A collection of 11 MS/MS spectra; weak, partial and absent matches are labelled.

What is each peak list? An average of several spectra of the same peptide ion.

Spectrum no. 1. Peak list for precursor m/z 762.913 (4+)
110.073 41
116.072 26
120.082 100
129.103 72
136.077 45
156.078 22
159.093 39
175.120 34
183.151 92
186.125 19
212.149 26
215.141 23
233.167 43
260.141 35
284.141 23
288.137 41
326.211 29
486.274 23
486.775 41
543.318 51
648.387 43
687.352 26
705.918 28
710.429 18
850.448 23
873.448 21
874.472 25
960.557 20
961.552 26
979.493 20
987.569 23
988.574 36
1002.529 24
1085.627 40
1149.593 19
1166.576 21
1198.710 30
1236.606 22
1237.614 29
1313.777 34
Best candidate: KLLPWIDGLLDAGEKHFAATGKPLFSSH, probability 0.60
Fragment ions:
156.078 → y1
687.352 → y6
1149.593 → y22^2
110.073 → H immonium
120.082 → F immonium
159.093 → W immonium

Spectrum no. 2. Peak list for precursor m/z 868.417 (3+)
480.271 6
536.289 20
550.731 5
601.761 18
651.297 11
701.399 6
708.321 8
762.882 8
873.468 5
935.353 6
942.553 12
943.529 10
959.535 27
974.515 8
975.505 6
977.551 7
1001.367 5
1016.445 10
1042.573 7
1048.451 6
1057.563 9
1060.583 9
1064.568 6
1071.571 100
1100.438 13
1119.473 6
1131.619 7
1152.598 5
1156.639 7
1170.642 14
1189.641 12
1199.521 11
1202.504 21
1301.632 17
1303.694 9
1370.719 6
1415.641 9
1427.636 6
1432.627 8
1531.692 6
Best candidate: LHN[Deamidated]M[Oxidation]EDLFGEVMVPTEEVVEIR, probability 0.45; alternatively LHN[Deamidated]MEDLFGEVM[Oxidation]VPTEEVVEIR, probability 0.15
The doubt is over which residue is modified.
Fragment ions, taking the likeliest candidate:
873.468 → y7
974.515 → y8
1071.571 → y9
536.289 → y9^2
1170.642 → y10
975.505 → y8 isotope

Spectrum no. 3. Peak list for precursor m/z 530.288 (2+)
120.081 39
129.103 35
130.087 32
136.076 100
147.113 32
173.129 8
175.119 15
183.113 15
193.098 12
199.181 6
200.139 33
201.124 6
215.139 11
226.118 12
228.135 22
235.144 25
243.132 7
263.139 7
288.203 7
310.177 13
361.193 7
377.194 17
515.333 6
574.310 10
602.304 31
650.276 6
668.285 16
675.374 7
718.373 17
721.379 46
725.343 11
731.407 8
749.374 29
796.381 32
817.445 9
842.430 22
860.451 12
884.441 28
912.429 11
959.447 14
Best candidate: LEAATQLEGK, probability 0.90
Molecular formula: C45H78N12O17
Calculated monoisotopic mass: 1058.5608 Da
Protein's organism: Escherichia coli
Residues the ladder does not order: L1-E2, Q6-G9
Fragment ions:
147.113 → y1
574.310 → y5
675.374 → y6
817.445 → y8
243.132 → b2
129.103 → y1-H2O
130.087 → y1-NH3
215.139 → a2

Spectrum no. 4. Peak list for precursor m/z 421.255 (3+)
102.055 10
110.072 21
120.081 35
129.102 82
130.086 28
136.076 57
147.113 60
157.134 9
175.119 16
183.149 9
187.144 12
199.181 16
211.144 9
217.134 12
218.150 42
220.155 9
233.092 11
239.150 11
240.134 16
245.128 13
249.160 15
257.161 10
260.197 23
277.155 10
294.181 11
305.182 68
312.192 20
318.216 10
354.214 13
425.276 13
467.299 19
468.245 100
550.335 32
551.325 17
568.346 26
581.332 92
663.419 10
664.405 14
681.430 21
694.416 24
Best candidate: KQPLTLLYSAK, probability 0.99
Molecular formula: C59H100N14O16
Calculated monoisotopic mass: 1260.7442 Da
Protein's organism: Escherichia coli
Residues the ladder does not order: K1-Q2
Fragment ions:
147.113 → y1
218.150 → y2
305.182 → y3
468.245 → y4
581.332 → y5
694.416 → y6
257.161 → b2
354.214 → b3
467.299 → b4
568.346 → b5
681.430 → b6
129.102 → y1-H2O
130.086 → y1-NH3
239.150 → b2-H2O
240.134 → b2-NH3
120.081 → b2-H2O^2
550.335 → b5-H2O
551.325 → b5-NH3
663.419 → b6-H2O
664.405 → b6-NH3
183.149 → internal PL-CO
211.144 → internal PL
249.160 → internal LY-CO
277.155 → internal LY
294.181 → internal PLT-H2O
312.192 → internal PLT
425.276 → internal PLTL
136.076 → Y immonium

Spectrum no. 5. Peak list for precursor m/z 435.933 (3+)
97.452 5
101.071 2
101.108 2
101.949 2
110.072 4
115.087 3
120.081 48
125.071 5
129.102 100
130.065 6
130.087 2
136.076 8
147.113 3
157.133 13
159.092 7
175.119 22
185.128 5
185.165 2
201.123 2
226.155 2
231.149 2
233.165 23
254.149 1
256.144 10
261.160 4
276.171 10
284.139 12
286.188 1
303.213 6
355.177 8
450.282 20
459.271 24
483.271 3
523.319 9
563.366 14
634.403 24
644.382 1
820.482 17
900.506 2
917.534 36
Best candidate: LFKPWALFKR, probability 0.99
Molecular formula: C67H100N16O11
Calculated monoisotopic mass: 1304.7757 Da
Protein's organism: Escherichia coli
Residues the ladder does not order: L1-F2
Fragment ions:
175.119 → y1
303.213 → y2
450.282 → y3
563.366 → y4
634.403 → y5
820.482 → y6
917.534 → y7
459.271 → y7^2
523.319 → y8^2
261.160 → b2
286.188 → y2-NH3
900.506 → y7-NH3
233.165 → a2
157.133 → internal AL-CO
185.128 → internal AL
226.155 → internal KP
256.144 → internal PW-CO
276.171 → internal FK
284.139 → internal PW
355.177 → internal PWA
483.271 → internal KPWA
101.108 → K immonium
120.081 → F immonium
159.092 → W immonium

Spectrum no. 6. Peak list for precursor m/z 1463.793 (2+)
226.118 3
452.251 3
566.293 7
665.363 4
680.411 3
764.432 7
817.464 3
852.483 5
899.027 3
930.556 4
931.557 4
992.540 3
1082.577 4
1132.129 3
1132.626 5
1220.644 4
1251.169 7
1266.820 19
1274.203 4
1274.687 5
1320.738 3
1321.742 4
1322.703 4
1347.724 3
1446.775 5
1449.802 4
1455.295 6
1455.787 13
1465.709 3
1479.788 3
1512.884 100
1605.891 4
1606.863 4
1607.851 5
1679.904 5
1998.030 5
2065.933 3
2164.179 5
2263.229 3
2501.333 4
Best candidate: LANKPGVHIYNLGAGVGSSVLDVVNAFSK, probability 0.90
Molecular formula: C132H212N36O39
Calculated monoisotopic mass: 2925.5712 Da
Residues the ladder does not order: L1-V7, Y10-L12, G13-V16, G17-V20, L21-D22, A26-K29
Fragment ions:
452.251 → y4
566.293 → y5
665.363 → y6
764.432 → y7
992.540 → y9
1322.703 → y13
1606.863 → y17
680.411 → b7
817.464 → b8
930.556 → b9
1320.738 → b12
1455.295 → precursor-NH3^2
931.557 → b9 isotope
1321.742 → b12 isotope
1455.787 → precursor-NH3^2 isotope
1607.851 → y17 isotope

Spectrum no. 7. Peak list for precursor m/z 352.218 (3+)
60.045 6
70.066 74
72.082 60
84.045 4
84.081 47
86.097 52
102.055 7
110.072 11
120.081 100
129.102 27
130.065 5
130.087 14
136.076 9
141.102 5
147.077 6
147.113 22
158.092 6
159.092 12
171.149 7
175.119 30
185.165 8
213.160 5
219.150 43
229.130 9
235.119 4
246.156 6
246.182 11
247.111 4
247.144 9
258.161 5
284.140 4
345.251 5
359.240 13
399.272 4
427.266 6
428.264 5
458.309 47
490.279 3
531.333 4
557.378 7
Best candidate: KIGAGPWVVK, probability 0.99
Molecular formula: C51H83N13O11
Calculated monoisotopic mass: 1053.6335 Da
Protein's organism: Escherichia coli
Residues the ladder does not order: K1-G5
Fragment ions:
147.113 → y1
246.182 → y2
345.251 → y3
531.333 → y4
427.266 → b5
129.102 → y1-H2O
130.087 → y1-NH3
141.102 → b3-H2O^2
399.272 → a5
70.066 → P immonium
72.082 → V immonium
84.081 → K-NH3 immonium
86.097 → L/I immonium
159.092 → W immonium

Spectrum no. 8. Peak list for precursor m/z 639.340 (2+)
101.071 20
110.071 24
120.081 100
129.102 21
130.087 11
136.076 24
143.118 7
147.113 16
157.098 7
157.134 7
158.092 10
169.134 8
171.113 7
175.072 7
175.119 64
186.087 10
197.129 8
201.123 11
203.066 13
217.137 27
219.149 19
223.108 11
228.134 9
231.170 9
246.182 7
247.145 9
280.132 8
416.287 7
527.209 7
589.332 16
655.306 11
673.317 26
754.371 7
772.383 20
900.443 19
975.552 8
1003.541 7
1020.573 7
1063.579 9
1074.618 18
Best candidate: KVDDNTVQFVL, probability 0.90
Molecular formula: C57H92N14O19
Calculated monoisotopic mass: 1276.6663 Da
Protein's organism: Escherichia coli
Residues the ladder does not order: K1-T6, V10-L11
Fragment ions:
231.170 → y2
673.317 → b6
772.383 → b7
900.443 → b8
655.306 → b6-H2O
754.371 → b7-H2O
101.071 → Q immonium
120.081 → F immonium

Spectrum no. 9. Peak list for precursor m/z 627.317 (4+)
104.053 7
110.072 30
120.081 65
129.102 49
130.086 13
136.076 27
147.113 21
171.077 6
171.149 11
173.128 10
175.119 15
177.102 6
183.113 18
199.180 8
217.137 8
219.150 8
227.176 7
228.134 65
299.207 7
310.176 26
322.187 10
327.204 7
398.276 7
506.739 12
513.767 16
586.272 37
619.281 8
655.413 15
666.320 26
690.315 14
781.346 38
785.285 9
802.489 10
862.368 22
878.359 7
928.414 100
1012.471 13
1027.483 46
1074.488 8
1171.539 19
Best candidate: KGVILSGFSGSTSIPPVHDN[Deamidated]SDYK, probability 0.60
Fragment ions:
147.113 → y1
310.176 → y2
398.276 → b4
655.413 → b7
802.489 → b8
129.102 → y1-H2O
130.086 → y1-NH3
110.072 → H immonium
120.081 → F immonium
136.076 → Y immonium

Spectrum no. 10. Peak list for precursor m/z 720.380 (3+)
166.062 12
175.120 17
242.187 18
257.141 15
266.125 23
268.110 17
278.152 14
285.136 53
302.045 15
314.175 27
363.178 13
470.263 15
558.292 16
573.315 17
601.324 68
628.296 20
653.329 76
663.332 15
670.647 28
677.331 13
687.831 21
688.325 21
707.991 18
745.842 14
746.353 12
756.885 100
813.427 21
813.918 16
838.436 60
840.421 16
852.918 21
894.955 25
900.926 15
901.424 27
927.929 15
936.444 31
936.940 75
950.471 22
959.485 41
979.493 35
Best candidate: LKEYLPASYHEGSKNPVAR, probability 0.90
Molecular formula: C97H151N27O29
Calculated monoisotopic mass: 2158.1171 Da
Protein's organism: Escherichia coli
Residues the ladder does not order: L1-K2, P6-A18
Fragment ions:
175.120 → y1
756.885 → y14^2
813.427 → y15^2
894.955 → y16^2
959.485 → y17^2
242.187 → b2
470.263 → y9-H2O^2
950.471 → y17-H2O^2
813.918 → y15^2 isotope

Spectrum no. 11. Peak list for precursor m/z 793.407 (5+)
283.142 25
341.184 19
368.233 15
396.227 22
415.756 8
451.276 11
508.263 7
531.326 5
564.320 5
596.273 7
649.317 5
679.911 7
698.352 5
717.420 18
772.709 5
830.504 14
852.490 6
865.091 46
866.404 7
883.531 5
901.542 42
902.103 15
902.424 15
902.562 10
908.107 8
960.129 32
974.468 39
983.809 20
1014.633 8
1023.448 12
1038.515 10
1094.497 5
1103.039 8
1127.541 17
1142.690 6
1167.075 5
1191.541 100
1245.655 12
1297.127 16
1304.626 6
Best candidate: KTSSLSILAIAGVEPYQEKPGEEYMNEAQLAHFRR, probability 0.90
Molecular formula: C175H276N48O55S
Calculated monoisotopic mass: 3961.9996 Da
Protein's organism: Escherichia coli
Residues the ladder does not order: K1-I7, V13-E14, P15-Y16, P20-R35
Fragment ions:
974.468 → y16^2
1038.515 → y17^2
1103.039 → y18^2
1167.075 → y19^2
1297.127 → y21^2
865.091 → y21^3
960.129 → y24^3
983.809 → y25^3
717.420 → b7
830.504 → b8
415.756 → b8^2
901.542 → b9
451.276 → b9^2
1014.633 → b10
1142.690 → b12
883.531 → b9-H2O

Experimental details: Origin (species): Escherichia coli. Method used for fragmentation: HCD.